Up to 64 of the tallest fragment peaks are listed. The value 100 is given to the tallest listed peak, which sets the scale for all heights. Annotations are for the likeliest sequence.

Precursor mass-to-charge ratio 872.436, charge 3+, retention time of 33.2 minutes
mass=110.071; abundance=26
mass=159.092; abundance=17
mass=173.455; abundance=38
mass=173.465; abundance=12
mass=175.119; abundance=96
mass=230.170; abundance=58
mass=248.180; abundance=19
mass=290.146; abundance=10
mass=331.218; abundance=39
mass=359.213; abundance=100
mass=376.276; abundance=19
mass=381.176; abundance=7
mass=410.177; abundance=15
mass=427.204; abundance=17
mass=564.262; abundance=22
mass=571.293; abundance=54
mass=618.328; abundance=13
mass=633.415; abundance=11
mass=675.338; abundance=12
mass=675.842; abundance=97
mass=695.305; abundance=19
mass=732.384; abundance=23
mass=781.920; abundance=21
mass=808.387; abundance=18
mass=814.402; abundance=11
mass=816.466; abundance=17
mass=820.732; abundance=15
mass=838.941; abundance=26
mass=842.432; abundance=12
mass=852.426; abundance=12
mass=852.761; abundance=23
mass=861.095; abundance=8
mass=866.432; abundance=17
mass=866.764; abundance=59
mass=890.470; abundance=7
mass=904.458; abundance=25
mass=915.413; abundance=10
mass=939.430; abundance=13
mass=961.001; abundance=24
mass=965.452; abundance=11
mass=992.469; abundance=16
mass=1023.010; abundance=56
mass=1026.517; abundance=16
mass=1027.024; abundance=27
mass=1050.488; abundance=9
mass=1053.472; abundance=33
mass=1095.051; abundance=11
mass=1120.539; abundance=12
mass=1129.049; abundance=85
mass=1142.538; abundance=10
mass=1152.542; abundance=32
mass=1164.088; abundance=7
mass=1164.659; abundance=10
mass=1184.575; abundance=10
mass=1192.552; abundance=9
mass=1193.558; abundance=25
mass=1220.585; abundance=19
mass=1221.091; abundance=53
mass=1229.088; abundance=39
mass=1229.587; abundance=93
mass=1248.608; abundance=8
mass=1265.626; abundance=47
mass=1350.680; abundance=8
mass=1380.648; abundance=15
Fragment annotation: b1 = 359.213, b7++ = 675.842, y1 = 175.119, y16++ = 1129.049, prec-NH3+++ = 866.764, cleaved tag = 230.170, y14++ = 1023.010, b3 = 571.293, b16++ = 1221.091, y10 = 1265.626, a1 = 331.218, y8 = 1053.472, y9 = 1152.542, b13++ iso1 = 1027.024, b10++ = 838.941, Imm-H = 110.071, b11++ = 904.458, b12++ = 961.001, b8++ = 732.384, y4 = 564.262, b9++ = 781.920, y5 = 695.305, y6 = 808.387, y3 = 427.204, prec-H2O+++ = 866.432, b13++ = 1026.517, int(PDC[+57.0215]FK[+229.1629]D) = 992.469, y3-NH3 = 410.177, y11 = 1380.648, b6++ = 618.328, y7 = 939.430, y16-NH3++ = 1120.539, b14++ = 1095.051, y2 = 290.146, b7 = 1350.680, y10-NH3 = 1248.608
Suggested sequence: [+229.1629]-EPDC[+57.0215]FK[+229.1629]DIVNMLMHHDR (confident, 99%)
PTMs: a TMT 6/10/11-plex tag on the N-terminus, carbamidomethylation on C4 and a TMT 6/10/11-plex tag on K6
Calculated monoisotopic mass: 2614.2860 Da
Bonds covered: 13 of 16
Protein: Glycogen phosphorylase, brain form (PYGB, P11216)
Residues: 755-771
Organism: Homo sapiens
Measured neutral mass: 2614.286 Da

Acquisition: Sample: Homo sapiens. Sample conditions: material: sperm from semen; clinical group: normal. Protease used: trypsin. Fragmentation: HCD; instrument: Orbitrap Fusion.